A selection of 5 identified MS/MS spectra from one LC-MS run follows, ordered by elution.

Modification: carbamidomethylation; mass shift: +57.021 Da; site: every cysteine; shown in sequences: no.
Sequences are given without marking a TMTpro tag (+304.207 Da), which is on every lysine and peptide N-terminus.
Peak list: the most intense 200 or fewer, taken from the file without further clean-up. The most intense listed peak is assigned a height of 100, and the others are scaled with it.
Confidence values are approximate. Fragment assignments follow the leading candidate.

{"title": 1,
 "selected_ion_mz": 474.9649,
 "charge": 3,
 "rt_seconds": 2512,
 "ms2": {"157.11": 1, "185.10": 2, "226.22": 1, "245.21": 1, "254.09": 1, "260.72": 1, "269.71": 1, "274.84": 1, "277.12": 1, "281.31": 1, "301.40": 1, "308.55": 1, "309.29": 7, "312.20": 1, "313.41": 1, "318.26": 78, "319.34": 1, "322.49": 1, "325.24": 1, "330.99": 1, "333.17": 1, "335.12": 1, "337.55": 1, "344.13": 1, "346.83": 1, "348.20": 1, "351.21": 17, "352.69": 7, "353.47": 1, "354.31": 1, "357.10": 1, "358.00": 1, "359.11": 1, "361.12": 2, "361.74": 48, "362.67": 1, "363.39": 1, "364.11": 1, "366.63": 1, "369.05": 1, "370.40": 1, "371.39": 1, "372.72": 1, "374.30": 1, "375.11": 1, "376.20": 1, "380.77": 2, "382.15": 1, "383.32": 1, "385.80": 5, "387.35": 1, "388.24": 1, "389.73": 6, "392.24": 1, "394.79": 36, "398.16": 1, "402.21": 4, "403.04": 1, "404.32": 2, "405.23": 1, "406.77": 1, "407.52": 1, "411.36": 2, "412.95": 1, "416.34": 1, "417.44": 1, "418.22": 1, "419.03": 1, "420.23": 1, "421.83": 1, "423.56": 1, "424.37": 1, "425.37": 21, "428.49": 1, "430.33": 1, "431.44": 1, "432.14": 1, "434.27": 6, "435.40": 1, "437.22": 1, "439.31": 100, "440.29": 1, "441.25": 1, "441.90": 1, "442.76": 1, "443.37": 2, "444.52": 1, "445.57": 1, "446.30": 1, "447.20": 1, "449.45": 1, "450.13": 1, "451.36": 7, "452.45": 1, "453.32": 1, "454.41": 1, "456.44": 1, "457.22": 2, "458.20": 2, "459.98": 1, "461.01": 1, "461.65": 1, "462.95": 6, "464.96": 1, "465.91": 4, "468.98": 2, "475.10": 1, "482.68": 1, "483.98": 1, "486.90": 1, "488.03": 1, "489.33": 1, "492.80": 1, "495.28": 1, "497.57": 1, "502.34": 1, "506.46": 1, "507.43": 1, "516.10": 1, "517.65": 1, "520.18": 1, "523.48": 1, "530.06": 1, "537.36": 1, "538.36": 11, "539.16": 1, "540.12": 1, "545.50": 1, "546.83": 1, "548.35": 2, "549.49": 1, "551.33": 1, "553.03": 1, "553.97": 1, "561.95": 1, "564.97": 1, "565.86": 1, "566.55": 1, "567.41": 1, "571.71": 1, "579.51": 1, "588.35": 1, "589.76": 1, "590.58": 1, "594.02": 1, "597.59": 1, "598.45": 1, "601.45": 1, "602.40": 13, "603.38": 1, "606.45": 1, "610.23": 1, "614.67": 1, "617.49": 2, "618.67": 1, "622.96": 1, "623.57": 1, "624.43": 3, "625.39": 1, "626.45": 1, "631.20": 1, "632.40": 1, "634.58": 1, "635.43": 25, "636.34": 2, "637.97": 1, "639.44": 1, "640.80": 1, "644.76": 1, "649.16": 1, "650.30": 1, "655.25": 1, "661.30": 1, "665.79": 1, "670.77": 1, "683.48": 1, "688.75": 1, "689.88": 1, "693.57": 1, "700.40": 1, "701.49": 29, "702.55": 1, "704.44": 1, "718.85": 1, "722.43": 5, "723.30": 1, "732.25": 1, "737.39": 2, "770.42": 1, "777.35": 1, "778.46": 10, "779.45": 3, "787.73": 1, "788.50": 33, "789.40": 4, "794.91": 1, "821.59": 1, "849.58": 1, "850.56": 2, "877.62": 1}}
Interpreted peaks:
mz,ion
318.26,y3(2+)
351.21,b4(2+)
352.69,y4-H2O(2+)
361.74,y4(2+)
385.80,b5-H2O(2+)
394.79,b5(2+)
411.36,y5(2+)
451.36,y1
452.45,y1 13C
538.36,y2
539.16,y2 13C
602.40,b3
603.38,b3 13C
617.49,y3-H2O
618.67,y3-H2O 13C
635.43,y3
636.34,y3 13C
701.49,b4
702.55,b4 13C
722.43,y4
723.30,y4 13C
788.50,b5
789.40,b5 13C
Top hit: SPLVSPSK (0.99)
Modifications: only the fixed ones
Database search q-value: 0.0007
Taxon: Homo sapiens

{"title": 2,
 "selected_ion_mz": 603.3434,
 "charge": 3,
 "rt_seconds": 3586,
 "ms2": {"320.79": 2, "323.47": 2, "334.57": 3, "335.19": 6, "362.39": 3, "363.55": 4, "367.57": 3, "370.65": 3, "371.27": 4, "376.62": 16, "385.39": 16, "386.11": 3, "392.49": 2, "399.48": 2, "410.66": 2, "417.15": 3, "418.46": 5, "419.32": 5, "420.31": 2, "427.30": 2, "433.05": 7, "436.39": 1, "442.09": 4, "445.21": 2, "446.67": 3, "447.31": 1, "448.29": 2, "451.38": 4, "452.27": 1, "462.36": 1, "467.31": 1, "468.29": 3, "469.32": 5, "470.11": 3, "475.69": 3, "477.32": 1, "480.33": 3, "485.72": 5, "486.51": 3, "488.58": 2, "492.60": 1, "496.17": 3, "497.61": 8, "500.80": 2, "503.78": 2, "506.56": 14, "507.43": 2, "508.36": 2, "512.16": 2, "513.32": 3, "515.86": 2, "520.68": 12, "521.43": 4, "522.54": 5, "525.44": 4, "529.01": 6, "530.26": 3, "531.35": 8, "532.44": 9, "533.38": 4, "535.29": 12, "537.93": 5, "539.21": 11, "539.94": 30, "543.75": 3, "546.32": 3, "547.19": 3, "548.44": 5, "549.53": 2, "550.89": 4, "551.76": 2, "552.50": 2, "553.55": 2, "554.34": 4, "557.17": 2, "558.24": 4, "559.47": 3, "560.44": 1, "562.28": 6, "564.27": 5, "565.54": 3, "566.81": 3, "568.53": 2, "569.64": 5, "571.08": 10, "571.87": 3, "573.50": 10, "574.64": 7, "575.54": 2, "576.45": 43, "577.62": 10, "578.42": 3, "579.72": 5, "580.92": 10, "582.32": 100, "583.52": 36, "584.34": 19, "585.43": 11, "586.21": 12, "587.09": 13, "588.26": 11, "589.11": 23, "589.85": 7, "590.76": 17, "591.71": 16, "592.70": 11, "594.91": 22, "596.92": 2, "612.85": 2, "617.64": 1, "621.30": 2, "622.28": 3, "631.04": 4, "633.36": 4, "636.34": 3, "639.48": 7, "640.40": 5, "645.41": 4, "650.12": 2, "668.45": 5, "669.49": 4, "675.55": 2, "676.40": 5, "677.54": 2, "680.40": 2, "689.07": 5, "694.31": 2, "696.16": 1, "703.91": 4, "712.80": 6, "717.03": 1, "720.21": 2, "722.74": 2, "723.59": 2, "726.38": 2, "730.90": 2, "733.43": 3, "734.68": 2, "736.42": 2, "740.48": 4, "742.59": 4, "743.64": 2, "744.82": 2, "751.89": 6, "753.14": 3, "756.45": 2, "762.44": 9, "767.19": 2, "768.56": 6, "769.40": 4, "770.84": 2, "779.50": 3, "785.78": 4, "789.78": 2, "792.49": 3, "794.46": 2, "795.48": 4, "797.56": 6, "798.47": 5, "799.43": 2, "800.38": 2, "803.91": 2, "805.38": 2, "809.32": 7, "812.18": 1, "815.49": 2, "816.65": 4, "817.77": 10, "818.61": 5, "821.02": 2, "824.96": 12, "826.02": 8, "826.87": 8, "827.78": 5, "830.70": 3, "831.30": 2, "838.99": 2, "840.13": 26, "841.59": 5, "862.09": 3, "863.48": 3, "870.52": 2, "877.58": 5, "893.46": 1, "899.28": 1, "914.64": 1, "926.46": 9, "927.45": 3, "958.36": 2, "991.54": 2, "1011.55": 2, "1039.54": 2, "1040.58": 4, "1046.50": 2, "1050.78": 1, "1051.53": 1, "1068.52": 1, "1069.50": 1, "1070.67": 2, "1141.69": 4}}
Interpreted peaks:
mz,ion
385.39,y3 or b4(2+)
506.56,b6(2+)
520.68,y9(2+)
531.35,b2
532.44,y4
533.38,y4 13C
535.29,b7(2+)
571.08,y10(2+)
586.21,y5-NH3
668.45,b3
740.48,y6
817.77,b12(2+)
926.46,y8
927.45,y8 13C
1039.54,y9
Top hit: LLHTLEGHAM(ox)PIR (0.99)
Modifications: oxidation on M10
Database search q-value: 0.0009
Taxon: Homo sapiens

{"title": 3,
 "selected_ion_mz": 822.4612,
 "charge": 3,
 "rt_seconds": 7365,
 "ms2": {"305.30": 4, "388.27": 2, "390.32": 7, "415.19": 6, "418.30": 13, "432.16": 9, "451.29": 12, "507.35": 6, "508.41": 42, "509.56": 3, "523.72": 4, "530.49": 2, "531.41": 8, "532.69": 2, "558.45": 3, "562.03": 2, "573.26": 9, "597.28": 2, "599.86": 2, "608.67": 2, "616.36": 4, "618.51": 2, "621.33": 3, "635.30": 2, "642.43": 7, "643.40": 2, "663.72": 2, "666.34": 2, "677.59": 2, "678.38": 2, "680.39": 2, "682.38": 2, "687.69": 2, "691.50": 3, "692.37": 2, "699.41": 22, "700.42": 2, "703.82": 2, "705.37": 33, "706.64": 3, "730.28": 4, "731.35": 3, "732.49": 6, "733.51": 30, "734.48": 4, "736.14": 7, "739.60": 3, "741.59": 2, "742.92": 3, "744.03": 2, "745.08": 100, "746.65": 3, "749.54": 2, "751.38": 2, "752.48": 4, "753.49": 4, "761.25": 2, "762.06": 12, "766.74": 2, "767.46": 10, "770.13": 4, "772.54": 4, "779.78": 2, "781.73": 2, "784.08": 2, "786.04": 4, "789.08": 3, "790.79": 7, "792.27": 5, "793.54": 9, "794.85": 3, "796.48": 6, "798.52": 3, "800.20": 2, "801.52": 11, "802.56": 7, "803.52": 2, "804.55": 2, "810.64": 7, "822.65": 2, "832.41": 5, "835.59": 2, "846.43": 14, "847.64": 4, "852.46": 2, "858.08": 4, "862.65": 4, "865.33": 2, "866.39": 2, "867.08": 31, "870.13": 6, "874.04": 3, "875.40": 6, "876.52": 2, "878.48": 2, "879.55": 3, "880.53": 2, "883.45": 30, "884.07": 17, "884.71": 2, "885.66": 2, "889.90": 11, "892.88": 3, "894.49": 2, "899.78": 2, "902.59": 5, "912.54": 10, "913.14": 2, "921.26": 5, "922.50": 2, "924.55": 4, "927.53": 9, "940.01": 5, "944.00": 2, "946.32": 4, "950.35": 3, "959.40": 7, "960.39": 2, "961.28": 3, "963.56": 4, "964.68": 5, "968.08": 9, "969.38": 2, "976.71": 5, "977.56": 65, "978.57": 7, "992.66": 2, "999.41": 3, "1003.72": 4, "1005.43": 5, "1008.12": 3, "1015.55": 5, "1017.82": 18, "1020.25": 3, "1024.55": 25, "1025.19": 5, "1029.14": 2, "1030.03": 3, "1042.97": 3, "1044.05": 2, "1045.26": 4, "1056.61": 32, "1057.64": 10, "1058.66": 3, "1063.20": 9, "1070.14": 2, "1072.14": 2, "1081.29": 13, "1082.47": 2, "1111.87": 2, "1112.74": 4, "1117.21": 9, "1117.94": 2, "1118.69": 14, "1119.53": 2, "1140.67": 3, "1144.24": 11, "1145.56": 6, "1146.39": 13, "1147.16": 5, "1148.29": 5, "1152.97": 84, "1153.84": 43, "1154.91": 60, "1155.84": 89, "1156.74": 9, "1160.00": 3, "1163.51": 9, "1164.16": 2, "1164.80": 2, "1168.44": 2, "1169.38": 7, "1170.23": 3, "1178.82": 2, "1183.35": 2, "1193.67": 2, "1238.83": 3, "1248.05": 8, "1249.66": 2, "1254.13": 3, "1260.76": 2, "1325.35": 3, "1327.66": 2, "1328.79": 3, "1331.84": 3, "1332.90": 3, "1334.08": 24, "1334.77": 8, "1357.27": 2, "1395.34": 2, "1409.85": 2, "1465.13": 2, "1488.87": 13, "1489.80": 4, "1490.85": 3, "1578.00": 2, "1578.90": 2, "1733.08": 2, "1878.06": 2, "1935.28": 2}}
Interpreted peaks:
mz,ion
390.32,a1
415.19,y3-NH3
418.30,b1
432.16,y3
531.41,b2
642.43,y5
643.40,y5 13C
699.41,y6
700.42,y6 13C
705.37,b7(2+)
733.51,b4
734.48,b4 13C
745.08,y10(2+)
793.54,y11-H2O(2+)
801.52,b9-H2O(2+)
810.64,b9(2+)
846.43,y7
862.65,b5
867.08,y12(2+)
884.07,b10(2+)
912.54,b11(2+)
924.55,y13(2+)
968.08,y14(2+)
977.56,b6
978.57,b6 13C
1017.82,b13(2+)
1024.55,y15(2+)
1056.61,y9
1057.64,y9 13C
1146.39,b15(2+)
1409.85,b7
1488.87,y10
1489.80,y10 13C
Top hit: ILSDEDKPLFGPLPCR (0.99)
Modifications: only the fixed ones
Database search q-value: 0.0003
Taxon: Homo sapiens

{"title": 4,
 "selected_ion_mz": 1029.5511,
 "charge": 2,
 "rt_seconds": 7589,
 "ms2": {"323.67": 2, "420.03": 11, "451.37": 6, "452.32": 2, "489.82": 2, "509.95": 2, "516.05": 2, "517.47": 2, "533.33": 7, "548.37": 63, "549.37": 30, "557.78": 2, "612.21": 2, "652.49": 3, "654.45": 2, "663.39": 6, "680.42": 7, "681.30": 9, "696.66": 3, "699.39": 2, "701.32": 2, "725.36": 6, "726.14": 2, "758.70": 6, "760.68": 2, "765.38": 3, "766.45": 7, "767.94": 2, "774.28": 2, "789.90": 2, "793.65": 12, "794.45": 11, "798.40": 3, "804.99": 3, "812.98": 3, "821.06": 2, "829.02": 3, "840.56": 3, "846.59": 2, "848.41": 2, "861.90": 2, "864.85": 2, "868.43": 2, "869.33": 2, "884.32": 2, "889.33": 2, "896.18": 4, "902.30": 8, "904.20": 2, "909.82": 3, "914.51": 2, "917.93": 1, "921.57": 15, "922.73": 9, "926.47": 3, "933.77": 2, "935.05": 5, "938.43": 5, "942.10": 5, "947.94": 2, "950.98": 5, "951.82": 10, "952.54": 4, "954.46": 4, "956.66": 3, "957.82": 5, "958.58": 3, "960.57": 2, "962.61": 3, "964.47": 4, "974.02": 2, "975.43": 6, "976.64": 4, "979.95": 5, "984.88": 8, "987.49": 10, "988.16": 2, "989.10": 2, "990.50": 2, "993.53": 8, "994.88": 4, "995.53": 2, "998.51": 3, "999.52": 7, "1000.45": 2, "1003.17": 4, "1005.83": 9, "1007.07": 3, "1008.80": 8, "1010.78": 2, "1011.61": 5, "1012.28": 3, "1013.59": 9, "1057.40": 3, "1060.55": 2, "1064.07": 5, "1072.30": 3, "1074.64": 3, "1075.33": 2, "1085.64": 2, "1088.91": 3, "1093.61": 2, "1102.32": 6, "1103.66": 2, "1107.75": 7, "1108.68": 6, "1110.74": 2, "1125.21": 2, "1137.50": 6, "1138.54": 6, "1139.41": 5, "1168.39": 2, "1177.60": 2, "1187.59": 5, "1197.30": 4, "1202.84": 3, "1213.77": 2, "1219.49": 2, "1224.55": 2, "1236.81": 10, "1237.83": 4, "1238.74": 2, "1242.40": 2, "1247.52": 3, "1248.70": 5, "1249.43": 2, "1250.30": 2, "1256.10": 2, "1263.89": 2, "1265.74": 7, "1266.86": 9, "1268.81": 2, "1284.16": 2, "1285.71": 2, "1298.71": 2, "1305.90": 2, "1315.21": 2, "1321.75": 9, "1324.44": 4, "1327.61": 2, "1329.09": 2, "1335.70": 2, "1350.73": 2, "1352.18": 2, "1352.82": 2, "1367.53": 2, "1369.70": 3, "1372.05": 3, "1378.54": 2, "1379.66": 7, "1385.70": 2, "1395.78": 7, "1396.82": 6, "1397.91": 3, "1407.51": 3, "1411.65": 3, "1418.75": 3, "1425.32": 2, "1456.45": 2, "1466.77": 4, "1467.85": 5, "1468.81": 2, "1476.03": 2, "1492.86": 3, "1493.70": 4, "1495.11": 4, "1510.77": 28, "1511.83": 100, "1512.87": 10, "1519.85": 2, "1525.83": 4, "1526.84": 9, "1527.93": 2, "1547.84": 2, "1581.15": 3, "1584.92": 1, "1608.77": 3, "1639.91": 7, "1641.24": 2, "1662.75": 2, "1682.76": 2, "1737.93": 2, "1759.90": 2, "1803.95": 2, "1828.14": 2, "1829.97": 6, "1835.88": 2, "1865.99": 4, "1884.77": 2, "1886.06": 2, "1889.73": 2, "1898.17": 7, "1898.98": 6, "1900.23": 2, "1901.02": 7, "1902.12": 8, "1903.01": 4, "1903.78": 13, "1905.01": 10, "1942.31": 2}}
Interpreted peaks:
mz,ion
420.03,b1
451.37,y1
452.32,y1 13C
533.33,b2
548.37,y2
549.37,y2 13C
652.49,a3
663.39,y3
680.42,b3
793.65,b4
921.57,b5
922.73,b5 13C
951.82,y5
1107.75,b6
1108.68,b6 13C
1137.50,y6
1265.74,y7
1395.78,b8
1396.82,b8 13C
1493.70,b9-NH3
1510.77,b9
1525.83,y9
Top hit: DLFIQWCQDPK (0.99)
Modifications: only the fixed ones
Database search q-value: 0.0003
Taxon: Homo sapiens

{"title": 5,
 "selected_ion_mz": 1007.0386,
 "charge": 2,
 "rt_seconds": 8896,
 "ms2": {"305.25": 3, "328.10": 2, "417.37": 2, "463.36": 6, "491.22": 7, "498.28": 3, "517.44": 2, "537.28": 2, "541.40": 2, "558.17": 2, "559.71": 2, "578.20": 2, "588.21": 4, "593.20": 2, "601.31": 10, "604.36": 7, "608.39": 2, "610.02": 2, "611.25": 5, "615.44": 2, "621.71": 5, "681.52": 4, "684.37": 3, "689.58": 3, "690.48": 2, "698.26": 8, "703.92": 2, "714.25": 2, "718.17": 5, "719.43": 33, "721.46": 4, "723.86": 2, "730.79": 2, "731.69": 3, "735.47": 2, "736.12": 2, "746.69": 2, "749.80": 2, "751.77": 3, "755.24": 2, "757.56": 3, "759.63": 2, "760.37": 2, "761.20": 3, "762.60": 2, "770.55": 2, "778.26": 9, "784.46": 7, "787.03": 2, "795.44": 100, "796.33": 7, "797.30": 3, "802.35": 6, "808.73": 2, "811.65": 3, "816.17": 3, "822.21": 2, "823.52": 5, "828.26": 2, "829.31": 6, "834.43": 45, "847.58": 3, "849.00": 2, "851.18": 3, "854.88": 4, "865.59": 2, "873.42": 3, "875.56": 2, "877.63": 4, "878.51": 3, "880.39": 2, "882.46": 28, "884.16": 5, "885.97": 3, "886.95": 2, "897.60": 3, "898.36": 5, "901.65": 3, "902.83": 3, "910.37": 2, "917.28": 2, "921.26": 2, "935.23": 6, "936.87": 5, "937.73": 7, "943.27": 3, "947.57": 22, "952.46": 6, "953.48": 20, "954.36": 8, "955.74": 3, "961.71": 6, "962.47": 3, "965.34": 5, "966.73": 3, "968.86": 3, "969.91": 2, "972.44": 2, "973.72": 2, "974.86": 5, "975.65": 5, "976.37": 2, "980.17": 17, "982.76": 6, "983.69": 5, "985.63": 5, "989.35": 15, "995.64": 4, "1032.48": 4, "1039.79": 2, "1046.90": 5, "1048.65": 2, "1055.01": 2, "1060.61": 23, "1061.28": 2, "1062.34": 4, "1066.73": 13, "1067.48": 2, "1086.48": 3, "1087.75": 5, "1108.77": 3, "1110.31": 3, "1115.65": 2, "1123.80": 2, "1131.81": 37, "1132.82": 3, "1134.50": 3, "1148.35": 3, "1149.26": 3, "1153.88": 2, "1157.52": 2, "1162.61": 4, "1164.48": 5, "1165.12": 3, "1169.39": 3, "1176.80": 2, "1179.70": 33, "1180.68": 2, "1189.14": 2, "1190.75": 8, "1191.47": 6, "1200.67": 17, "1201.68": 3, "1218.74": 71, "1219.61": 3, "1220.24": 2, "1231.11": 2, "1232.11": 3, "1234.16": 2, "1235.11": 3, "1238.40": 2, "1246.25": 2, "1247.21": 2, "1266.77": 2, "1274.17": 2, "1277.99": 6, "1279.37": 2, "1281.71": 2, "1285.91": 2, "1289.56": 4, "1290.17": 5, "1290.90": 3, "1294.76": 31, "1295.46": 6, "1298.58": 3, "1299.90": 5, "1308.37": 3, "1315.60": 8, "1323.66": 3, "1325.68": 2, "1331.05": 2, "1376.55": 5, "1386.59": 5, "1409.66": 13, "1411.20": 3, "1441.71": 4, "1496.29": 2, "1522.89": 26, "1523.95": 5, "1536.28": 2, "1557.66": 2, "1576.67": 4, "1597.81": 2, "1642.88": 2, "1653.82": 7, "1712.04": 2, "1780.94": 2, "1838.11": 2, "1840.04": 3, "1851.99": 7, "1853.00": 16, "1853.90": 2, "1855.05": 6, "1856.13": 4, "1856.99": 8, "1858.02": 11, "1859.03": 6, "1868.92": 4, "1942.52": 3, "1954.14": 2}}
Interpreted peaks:
mz,ion
463.36,a1
491.22,b1
601.31,y7
604.36,b2
698.26,y8
719.43,b3
795.44,y9
796.33,y9 13C
834.43,b4
882.46,y10
947.57,b5
953.48,y11
954.36,y11 13C
1060.61,b6
1066.73,y12
1131.81,b7
1132.82,b7 13C
1162.61,y13-NH3
1179.70,y13
1180.68,y13 13C
1190.75,a8
1200.67,b8-H2O
1201.68,b8-H2O 13C
1218.74,b8
1219.61,b8 13C
1294.76,y14
1315.60,b9
1409.66,y15
1522.89,y16
1523.95,y16 13C
1653.82,b13
Top hit: WLDDLLASPPPSGGGAR (0.99)
Modifications: only the fixed ones
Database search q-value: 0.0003
Taxon: Homo sapiens

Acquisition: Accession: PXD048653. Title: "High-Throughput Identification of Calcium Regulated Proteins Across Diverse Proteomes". This one is from Homo sapiens. Proteome integral solubility alteration (PISA) thermal stability assays were used to find proteins whose thermostability changes with calcium, across human cell lysate, yeast lysate and mouse mitochondria. In these runs, HEK293T lysates treated with EGTA, calcium, magnesium or calcium plus magnesium were heated over a 42-62 °C gradient, and the soluble fractions were TMTpro-multiplexed and fractionated. Recorded for this sample: strain: HEK293T; material: cell lysate, soluble fraction after heating; treatment: thermal gradient 42-62 °C (PISA); fraction: 2. enzyme=trypsin. Peptides were fragmented with CID and the spectra were recorded on Orbitrap Eclipse. Expect fragment mass errors of up to 0.5 m/z.